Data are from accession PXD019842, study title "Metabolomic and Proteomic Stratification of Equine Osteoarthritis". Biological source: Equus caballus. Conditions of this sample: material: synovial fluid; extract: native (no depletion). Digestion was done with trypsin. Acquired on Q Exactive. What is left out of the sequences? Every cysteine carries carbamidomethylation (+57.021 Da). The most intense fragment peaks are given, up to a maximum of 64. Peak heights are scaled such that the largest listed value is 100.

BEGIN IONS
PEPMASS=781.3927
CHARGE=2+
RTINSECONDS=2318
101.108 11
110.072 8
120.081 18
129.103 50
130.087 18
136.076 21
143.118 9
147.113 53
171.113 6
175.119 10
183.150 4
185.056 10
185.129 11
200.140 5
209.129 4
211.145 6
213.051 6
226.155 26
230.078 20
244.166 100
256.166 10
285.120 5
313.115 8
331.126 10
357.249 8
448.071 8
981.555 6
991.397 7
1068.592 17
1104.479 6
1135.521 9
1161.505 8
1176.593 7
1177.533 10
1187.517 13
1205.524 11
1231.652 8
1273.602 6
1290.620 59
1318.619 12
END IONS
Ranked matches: unidentified
Precursor neutral mass: 1560.771 Da